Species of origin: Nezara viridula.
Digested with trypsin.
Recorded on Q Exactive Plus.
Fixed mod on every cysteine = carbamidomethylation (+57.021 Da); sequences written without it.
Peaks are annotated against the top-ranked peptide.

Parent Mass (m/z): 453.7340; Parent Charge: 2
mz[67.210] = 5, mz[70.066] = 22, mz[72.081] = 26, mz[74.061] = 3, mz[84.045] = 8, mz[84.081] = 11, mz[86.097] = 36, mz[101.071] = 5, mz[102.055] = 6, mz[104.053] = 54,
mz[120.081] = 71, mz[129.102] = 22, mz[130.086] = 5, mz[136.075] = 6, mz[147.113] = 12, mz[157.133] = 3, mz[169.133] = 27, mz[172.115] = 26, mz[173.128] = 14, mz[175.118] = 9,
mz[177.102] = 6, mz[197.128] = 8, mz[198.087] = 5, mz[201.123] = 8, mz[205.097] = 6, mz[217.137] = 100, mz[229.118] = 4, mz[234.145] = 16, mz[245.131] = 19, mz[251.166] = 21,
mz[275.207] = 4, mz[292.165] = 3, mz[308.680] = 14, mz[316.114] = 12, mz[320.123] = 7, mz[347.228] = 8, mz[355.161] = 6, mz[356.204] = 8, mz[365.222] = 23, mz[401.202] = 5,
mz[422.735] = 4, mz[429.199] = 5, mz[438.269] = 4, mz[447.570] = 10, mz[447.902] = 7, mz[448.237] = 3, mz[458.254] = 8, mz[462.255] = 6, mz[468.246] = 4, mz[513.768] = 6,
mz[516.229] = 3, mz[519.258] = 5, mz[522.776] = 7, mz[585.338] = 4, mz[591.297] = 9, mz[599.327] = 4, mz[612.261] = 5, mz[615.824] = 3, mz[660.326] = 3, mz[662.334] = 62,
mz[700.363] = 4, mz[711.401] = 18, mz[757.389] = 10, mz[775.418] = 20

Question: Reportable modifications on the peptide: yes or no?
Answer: Modifications to report: none.

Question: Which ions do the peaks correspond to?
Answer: 147.113 -> y1 +K, 234.145 -> y2 +S, 347.228 -> y3 +I, 462.255 -> y4 +D, 591.297 -> y5 +E, 662.334 -> y6 +A, 775.418 -> y7 +L, 245.131 -> b2 +ML, 129.102 -> y1-H2O, 130.086 -> y1-NH3, 217.137 -> a2, 173.128 -> int IS-CO, 201.123 -> int IS, 229.118 -> int DI, 316.114 -> int AED, 429.199 -> int LAED, 84.045 -> Imm-E-H2O, 84.081 -> Imm-K-NH3, 86.097 -> Imm-L/I, 102.055 -> Imm-E, 104.053 -> Imm-M

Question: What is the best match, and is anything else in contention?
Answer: MLAEDISK (high, 99%)

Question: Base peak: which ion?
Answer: Ion: a2. m/z: 217.137. Corresponds to the first 2 residues (ML), charge 1+, minus CO.

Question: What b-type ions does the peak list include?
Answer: b2.

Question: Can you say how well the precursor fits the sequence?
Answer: Theory gives m/z 453.7337; the error is then +0.7 ppm.

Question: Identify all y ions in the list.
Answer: y1, y2, y3, y4, y5, y6 and y7.